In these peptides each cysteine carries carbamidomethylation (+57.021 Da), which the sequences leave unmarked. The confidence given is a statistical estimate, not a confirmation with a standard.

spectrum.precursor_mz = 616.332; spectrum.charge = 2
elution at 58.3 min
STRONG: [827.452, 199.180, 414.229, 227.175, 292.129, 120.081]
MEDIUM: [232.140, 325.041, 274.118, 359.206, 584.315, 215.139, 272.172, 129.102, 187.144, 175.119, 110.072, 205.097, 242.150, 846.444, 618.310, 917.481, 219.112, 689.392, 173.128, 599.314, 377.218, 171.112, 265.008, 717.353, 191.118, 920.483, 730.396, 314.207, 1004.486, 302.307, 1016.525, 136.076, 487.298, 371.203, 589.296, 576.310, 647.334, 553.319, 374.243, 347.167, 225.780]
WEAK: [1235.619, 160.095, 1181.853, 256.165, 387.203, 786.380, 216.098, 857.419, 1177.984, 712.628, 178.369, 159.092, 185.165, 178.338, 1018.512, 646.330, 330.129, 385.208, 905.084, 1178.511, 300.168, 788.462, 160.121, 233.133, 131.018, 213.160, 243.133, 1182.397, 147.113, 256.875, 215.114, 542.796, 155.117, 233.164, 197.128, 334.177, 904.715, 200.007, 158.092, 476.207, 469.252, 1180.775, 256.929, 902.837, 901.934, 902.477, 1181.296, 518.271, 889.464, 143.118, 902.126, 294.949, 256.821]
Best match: FGSIPGWKPSR 99%
Modified residues: none; Elemental formula: C58H86N16O14; Share of listed intensity explained: 33%; Bonds covered: 8 of 10; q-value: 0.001; Order taken from the database: G6-W7, P9-S10
Fragment matches: 827.45 y7; 414.23 y7++; 292.13 b3; 120.08 immonium F; 274.12 b3-H2O; 359.21 y3; 175.12 y1; 205.10 b2; 730.40 y6; 487.30 y4; 387.20 b4-H2O; 159.09 immonium W; 542.80 y10++; 158.09 y1-NH3; 469.25 int(PGWK)

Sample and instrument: Species sampled: Phaffia rhodozyma. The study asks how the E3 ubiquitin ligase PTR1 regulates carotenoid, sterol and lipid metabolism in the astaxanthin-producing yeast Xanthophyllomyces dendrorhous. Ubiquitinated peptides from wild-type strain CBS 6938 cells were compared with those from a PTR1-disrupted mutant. Sample conditions: strain: CBS 6938; material: cells; time: 12 h culture; extract: K-ε-GG ubiquitin remnant peptide enrichment. Enzyme used for proteolysis: trypsin. The measurements used Q Exactive HF-X as the mass spectrometer and HCD for fragmentation.